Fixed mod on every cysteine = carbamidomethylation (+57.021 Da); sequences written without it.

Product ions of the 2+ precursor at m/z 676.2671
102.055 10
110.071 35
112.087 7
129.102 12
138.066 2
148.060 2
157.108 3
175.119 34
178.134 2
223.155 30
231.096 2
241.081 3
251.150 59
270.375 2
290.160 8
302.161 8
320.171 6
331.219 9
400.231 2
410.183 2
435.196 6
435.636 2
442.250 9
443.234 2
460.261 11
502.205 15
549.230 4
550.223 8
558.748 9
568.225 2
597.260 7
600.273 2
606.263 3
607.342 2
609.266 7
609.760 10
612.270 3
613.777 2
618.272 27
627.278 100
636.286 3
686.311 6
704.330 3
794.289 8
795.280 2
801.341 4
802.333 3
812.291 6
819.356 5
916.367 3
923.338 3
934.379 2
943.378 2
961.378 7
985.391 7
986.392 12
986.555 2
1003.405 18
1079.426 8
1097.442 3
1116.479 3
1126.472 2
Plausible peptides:
#1 HLS[Phospho]DDEDERR - very high
Modified residues: phosphorylation on S3 | Monoisotopic mass: 1350.5201 Da | Precursor mass error: -0.4 ppm | Cleavages seen: 7 of 9 | Measured neutral mass: 1350.520 Da
Marked peaks: imm(E) (102.055) | imm(H) (110.071) | imm(R-NH3) (112.087) | y1-H2O (157.108) | y1 (175.119) | a2 (223.155) | b2 (251.150) | b3-H3PO4 (320.171) | y2 (331.219) | y6++ (410.183) | b4-H3PO4 (435.196) | y3-H2O (442.250) | y3-NH3 (443.234) | y3 (460.261) | y8-H3PO4++ (502.205) | b5-H3PO4 (550.223) | y9-H3PO4++ (558.748) | parent-H3PO4++ (627.278) | y5 (704.330) | b7-H3PO4 (794.289) | b7-H3PO4 isotope (795.280) | y6-H2O (801.341) | y6-NH3 (802.333) | y6 (819.356) | y7-H2O (916.367) | b8-H3PO4 (923.338) | y7 (934.379) | y8-H3PO4 (1003.405) | b9-H3PO4 (1079.426) | y9-H3PO4 (1116.479)

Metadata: The sample comes from Xenopus tropicalis. Run on LTQ Orbitrap Elite.